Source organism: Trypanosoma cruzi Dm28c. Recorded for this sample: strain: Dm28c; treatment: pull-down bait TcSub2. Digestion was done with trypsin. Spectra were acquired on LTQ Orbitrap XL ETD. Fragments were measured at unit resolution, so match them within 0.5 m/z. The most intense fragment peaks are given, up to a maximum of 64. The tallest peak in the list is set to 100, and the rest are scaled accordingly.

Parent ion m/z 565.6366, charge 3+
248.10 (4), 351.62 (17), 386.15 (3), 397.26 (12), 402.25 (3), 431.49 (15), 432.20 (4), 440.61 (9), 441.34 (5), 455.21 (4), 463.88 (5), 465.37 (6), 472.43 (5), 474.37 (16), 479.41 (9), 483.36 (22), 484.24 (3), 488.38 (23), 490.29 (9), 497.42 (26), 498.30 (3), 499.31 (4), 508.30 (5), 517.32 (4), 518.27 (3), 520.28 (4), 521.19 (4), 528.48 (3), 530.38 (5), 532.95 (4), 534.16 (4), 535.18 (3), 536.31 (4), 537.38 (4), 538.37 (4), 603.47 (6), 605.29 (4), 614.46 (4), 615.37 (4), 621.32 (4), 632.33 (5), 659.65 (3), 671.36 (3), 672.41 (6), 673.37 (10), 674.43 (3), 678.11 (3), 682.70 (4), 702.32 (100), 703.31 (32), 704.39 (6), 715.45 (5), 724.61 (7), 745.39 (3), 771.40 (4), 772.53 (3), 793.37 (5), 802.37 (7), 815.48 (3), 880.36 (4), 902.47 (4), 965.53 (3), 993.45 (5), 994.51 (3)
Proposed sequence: HKIELGDSLPDLETK
Assignment confidence: confident, 99%
Modified residues: none
Chemical formula: C74H123N19O26
Precursor mass error: -0.4 ppm
Backbone bonds with an ion: 8 of 14
Protein match: Methyltransferase (TCDM_08293, V5D8K9)
Protein positions: 98-112
Precursor neutral mass: 1693.888 Da
Residues whose order the peaks leave open: H1-E4, G6-D7, L12-E13, T14-K15
Matched peaks:
702.32: y6
703.31: y6 isotope
497.42: b9^2+
488.38: b9-18^2+
483.36: b13^3+
351.62: y6^2+
397.26: b7^2+
490.29: y4
440.61: b8^2+
993.45: b9
793.37: b7
508.30: b4
880.36: b8
621.32: b5
902.47: y8
605.29: y5
815.48: y7
994.51: b9 isotope